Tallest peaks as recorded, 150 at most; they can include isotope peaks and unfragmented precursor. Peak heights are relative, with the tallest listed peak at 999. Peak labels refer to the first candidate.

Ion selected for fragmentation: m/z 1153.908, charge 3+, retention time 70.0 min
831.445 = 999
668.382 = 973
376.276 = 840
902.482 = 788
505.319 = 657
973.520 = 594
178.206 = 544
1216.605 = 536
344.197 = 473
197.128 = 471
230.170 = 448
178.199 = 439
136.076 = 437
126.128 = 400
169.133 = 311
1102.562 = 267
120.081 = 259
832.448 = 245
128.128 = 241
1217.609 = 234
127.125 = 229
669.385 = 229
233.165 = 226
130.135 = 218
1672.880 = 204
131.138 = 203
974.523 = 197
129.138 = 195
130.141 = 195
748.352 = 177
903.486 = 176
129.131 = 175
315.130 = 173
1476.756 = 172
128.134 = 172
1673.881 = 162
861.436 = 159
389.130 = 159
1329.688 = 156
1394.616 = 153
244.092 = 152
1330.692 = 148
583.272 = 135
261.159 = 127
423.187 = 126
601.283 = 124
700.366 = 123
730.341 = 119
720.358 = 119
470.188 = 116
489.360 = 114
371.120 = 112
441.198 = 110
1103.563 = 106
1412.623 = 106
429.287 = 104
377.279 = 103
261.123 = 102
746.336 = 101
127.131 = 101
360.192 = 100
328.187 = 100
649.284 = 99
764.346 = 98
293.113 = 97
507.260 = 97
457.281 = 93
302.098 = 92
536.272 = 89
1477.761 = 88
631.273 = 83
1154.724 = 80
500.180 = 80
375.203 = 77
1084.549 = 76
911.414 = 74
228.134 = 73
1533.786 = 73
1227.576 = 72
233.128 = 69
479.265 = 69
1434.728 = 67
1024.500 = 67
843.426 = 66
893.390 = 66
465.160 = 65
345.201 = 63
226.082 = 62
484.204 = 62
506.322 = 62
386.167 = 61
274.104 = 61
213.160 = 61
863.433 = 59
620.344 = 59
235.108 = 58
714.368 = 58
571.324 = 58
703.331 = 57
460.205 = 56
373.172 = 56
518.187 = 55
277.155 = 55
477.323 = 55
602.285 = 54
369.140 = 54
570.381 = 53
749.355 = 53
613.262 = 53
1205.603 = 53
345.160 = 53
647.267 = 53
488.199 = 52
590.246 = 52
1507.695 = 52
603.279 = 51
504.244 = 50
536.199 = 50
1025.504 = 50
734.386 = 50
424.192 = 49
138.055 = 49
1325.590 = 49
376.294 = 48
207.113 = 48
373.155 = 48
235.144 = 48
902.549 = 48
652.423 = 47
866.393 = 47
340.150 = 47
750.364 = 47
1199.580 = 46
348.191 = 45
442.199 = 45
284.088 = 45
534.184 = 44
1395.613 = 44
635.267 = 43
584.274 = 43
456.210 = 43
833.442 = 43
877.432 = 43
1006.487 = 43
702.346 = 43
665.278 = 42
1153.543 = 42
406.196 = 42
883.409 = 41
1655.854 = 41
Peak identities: 376.276 -> y1+ +K[+229.1629], 505.319 -> y2+ +E, 668.382 -> y3+ +Y, 831.445 -> y4+ +Y, 902.482 -> y5+ +A, 973.520 -> y6+ +A, 1102.562 -> y7+ +E, 1216.605 -> y8+ +N, 1329.688 -> y9+ +I, 1476.756 -> y10+ +F, 1672.880 -> y12+ +PV, 261.159 -> b2+ +LF, 348.191 -> b3+ +S, 649.284 -> b6+ +GED, 748.352 -> b7+ +V, 861.436 -> b8+ +L, 1024.500 -> b9+ +Y, 1325.590 -> b12+ +EGD, 1412.623 -> b13+ +S, 1084.549 -> y7-H2O+, 1199.580 -> y8-NH3+, 1655.854 -> y12-NH3+, 631.273 -> b6-H2O+, 730.341 -> b7-H2O+, 843.426 -> b8-H2O+, 1006.487 -> b9-H2O+, 1394.616 -> b13-H2O+, 1507.695 -> b14-H2O+, 233.165 -> a2+, 720.358 -> a7+, 833.442 -> a8+, 169.133 -> internal-PV-CO, 197.128 -> internal-PV, 207.113 -> internal-FS-CO, 213.160 -> internal-VL, 226.082 -> internal-NE-H2O, 228.134 -> internal-IN, 233.128 -> internal-YP-CO, 235.108 -> internal-FS, 244.092 -> internal-NE, 261.123 -> internal-YP, 274.104 -> internal-SGE, 277.155 -> internal-LY, 284.088 -> internal-GED-H2O, 293.113 -> internal-YE, 302.098 -> internal-GED, 315.130 -> internal-NEA, 328.187 -> internal-DVL, 344.197 -> internal-PVF, 360.192 -> internal-VYP, 373.172 -> internal-GDSI, 375.203 -> internal-FIN, 386.167 -> internal-NEAA, 389.130 -> internal-SGED, 406.196 -> internal-LYE, 457.281 -> internal-PVFI, 465.160 -> internal-YEGD, 504.244 -> internal-FINE, 507.260 -> internal-YPVF, 571.324 -> internal-PVFIN, 700.366 -> internal-PVFINE, 120.081 -> imm. F, 136.076 -> imm. Y, 230.170 -> tag ion, 126.128 -> reporter, 127.125 -> reporter, 127.131 -> reporter, 128.128 -> reporter, 128.134 -> reporter, 129.131 -> reporter, 129.138 -> reporter, 130.135 -> reporter, 130.141 -> reporter, 131.138 -> reporter, 345.201 -> internal-PVF M+1, 377.279 -> y1+ M+1, 506.322 -> y2+ M+1, 669.385 -> y3+ M+1, 749.355 -> b7+ M+1, 750.364 -> b7+ M+2, 832.448 -> y4+ M+1, 903.486 -> y5+ M+1, 974.523 -> y6+ M+1, 1025.504 -> b9+ M+1, 1103.563 -> y7+ M+1, 1217.609 -> y8+ M+1, 1330.692 -> y9+ M+1, 1395.613 -> b13-H2O+ M+1, 1477.761 -> y10+ M+1, 1673.881 -> y12+ M+1
Likeliest peptide: LFSGEDVLYEGDSIVYPVFINEAAYYEK[+229.1629], 99%
Elemental formula: C160[13C]4H236N31[15N]O50 | Share of listed intensity explained: 78% | Cleavages seen: 19 of 27 | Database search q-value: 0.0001 | Organism: Mus musculus | Order not shown by the fragments: L1-F2, G4-D6, E10-D12, I14-Y16, P17-V18

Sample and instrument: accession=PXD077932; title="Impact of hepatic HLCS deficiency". The origin of the sample is Mus musculus. The protein sample was treated with trypsin for digestion. The measurements used Orbitrap Fusion Lumos as the mass spectrometer and HCD for fragmentation.